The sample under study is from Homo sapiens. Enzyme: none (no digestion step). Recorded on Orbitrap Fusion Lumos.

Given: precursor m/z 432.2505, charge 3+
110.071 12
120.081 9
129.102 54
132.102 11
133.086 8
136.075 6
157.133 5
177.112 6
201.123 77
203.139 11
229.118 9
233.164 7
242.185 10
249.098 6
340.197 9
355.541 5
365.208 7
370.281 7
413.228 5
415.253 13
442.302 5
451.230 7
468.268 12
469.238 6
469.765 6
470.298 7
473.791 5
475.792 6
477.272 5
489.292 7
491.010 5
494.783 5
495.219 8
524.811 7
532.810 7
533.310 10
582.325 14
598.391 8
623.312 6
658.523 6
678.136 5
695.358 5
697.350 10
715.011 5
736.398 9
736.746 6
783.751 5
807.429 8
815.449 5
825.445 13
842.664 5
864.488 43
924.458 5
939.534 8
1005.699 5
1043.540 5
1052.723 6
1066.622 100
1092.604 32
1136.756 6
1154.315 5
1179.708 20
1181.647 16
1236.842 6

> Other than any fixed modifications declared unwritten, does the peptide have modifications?
Nope.

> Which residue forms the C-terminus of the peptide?
L/I = leucine or isoleucine.

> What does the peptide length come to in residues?
11 residues in total.

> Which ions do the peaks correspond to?
y1 +L (132.102) | y2 +A (203.139) | y3 +H (340.197) | y4 +E (469.238) | y5 +I (582.325) | y6 +D (697.350) | y7 +K (825.445) | y7++ (413.228) | y8++ +L (469.765) | y9 +K (1066.622) | y10 +I (1179.708) | b2 +DI (229.118) | b4 +KL (470.298) | b5 +K (598.391) | b9 (1092.604) | y4-H2O (451.230) | y7-H2O (807.429) | y9-H2O++ (524.811) | a2 (201.123) | a4 (442.302) | IK internal (242.185) | KLK internal (370.281) | DIEH internal (495.219) | imm H (110.071)

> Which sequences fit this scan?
{"DIKLKDIEHAL": "confident"}

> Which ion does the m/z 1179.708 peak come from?
The annotation at m/z 1179.708 is y10, which stands for the last 10 residues (IKLKDIEHAL), charge 1+.

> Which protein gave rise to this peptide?
Torsin-1A (TOR1A, O14656), residues 230 to 240.

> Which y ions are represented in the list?
y1, y2, y3, y4, y5, y6, y7, y8, y9 and y10.

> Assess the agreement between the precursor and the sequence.
With a calculated m/z of 432.2504, the error comes to +0.3 ppm.